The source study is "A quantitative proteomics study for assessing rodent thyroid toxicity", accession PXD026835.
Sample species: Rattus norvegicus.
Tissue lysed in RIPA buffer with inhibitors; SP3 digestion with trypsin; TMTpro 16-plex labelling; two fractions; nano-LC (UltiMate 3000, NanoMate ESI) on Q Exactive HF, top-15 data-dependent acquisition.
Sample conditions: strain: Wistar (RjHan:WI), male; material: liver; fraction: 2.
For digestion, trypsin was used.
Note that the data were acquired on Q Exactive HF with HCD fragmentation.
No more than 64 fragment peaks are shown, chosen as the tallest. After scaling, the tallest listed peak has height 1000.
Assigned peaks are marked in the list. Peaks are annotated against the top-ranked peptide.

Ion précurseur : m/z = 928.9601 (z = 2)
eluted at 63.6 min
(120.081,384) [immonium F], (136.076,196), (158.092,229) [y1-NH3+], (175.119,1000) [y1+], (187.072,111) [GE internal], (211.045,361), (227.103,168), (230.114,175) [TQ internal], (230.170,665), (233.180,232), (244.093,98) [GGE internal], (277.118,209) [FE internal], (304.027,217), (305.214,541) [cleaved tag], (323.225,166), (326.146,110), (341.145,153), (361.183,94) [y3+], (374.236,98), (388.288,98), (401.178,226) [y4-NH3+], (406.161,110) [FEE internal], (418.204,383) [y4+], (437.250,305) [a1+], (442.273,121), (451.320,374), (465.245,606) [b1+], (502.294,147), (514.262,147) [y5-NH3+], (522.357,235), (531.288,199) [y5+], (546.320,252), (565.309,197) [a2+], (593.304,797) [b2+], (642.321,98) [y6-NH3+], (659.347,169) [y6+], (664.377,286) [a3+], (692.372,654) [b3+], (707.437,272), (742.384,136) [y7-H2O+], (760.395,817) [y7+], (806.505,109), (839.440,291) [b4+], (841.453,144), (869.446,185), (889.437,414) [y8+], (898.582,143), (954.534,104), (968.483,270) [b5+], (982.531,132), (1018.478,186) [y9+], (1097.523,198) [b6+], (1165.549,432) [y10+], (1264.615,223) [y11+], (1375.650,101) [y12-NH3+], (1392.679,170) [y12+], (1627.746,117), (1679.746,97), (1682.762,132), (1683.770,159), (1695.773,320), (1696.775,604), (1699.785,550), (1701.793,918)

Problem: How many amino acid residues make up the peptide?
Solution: 13 residues long.

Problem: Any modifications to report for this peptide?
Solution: Yes, a TMTpro tag on the N-terminus and carbamidomethylation on C1.

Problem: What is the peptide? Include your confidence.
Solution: [+304.2071]-C[+57.0215]QVFEETQIGGER
Estimated probability: 0.99
Alternative assignments: none close

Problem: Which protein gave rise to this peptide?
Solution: T-complex protein 1 subunit eta (Cct7, A0A8I6AR12), residues 345 to 357.

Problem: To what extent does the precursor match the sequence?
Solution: Taking 928.9602 as the calculated m/z, the error equals -0.1 ppm.

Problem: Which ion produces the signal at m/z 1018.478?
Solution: m/z 1018.478 represents y9+, namely the last 9 residues (EETQIGGER), charge 1+.